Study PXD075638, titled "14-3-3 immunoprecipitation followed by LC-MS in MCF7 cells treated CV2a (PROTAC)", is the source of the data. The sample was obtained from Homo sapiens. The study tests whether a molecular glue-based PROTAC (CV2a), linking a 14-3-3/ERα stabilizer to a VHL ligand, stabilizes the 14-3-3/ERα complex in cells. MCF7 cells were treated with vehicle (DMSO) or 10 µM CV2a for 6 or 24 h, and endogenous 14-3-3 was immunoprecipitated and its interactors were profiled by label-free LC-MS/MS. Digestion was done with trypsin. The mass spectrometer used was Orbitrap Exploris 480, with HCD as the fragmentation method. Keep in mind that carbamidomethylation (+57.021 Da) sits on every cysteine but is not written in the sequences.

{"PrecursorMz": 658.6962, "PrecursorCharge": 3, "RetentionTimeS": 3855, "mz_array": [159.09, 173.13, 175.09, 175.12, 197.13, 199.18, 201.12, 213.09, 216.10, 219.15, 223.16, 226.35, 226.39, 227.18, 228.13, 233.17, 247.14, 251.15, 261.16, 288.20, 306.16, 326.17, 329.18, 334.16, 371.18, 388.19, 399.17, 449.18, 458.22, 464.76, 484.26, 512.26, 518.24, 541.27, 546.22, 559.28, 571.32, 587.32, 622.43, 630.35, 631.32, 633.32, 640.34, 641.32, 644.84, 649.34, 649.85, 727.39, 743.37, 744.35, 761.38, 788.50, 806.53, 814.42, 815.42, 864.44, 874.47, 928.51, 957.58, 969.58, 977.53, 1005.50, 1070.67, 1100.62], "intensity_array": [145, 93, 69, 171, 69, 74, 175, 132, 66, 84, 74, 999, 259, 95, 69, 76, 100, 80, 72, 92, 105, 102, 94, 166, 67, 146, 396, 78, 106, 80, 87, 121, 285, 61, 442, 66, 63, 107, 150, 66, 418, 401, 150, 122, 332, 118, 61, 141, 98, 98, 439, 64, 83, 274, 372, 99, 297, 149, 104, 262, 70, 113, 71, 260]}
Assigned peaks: 175.12 is y1 | 288.20 is y2 | 633.32 is y5 | 761.38 is y6 | 874.47 is y7 | 1005.50 is y8 | 622.43 is b6 | 806.53 is b8 | 969.58 is b9 | 1100.62 is b10 | 743.37 is y6-H2O | 744.35 is y6-NH3 | 788.50 is b8-H2O | 329.18 is internal LQS | 458.22 is internal LQSE
Peptide candidates:
#1 KPLLGLPSYMLQSEELR (confidence 99%)
Chemical formula: C89H148N22O26S
Taxon: Homo sapiens
Measured neutral mass: 1973.067 Da